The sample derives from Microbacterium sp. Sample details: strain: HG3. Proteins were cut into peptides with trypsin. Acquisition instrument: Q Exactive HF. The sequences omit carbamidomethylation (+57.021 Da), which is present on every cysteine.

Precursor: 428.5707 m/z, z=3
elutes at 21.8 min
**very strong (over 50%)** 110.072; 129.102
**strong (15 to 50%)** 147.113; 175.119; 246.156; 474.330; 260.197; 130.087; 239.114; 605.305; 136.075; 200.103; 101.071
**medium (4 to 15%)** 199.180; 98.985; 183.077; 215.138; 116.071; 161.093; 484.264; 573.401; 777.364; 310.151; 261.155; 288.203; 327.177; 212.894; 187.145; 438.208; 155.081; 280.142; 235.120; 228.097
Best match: HTAQDGTVTILK
P(correct): 99%
PTMs: none
Molecular formula: C55H94N16O19
Monoisotopic mass: 1282.6881 Da
Share of listed intensity explained: 65%
Precursor neutral mass: 1282.690 Da
Order not shown by the fragments: H1-T2, D5-T7
Identified fragments: immonium Q 101.071 | immonium H 110.072 | y1-H2O+ 129.102 | y1-NH3+ 130.087 | y1+ 147.113 | y3++ 187.145 | internal AQ 200.103 | internal TI 215.138 | b2+ 239.114 | y2+ 260.197 | b3+ 310.151 | b4+ 438.208 | y4+ 474.330 | y5+ 573.401